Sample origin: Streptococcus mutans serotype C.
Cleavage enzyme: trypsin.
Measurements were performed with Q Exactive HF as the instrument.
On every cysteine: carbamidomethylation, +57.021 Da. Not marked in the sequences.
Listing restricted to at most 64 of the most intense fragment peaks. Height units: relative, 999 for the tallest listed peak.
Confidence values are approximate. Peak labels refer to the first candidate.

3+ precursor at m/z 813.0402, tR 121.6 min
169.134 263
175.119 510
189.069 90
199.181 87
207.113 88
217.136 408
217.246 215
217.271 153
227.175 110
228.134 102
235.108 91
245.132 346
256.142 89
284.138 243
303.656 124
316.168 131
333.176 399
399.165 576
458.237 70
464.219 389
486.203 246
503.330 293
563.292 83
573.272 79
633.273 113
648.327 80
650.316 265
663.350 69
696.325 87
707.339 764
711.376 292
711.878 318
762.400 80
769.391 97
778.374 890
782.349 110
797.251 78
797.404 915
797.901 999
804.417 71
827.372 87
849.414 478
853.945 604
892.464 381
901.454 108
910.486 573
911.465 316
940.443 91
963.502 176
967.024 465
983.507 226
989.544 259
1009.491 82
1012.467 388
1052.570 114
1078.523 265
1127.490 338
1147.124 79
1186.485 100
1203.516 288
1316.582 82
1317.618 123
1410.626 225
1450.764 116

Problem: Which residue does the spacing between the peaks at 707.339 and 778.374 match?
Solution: They sit 71.035 apart, and that matches alanine (A) (residue mass 71.037).

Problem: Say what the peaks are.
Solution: 333.176 -> y3 +GEK, 464.219 -> y4 +M, 563.292 -> y5 +V, 650.316 -> y6 +S, 707.339 -> y7 +G, 778.374 -> y8 +A, 849.414 -> y9 +A, 1012.467 -> y10 +Y, 1127.490 -> y11 +D, 1410.626 -> y13 +PW, 245.132 -> b2 +LM, 316.168 -> b3 +A, 827.372 -> b7, 940.443 -> b8 +I, 1009.491 -> b9-H2O, 217.136 -> a2, 399.165 -> int. PWD

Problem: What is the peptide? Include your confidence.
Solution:
1. LMAYFSNISPWDYAAGSVMGEK: 90%

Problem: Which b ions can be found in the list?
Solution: b2, b3, b7 and b8.

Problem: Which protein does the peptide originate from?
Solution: Inositol monophosphatase family protein (IGS65_002575, A0AAX1K3Q8), residues 194 to 215.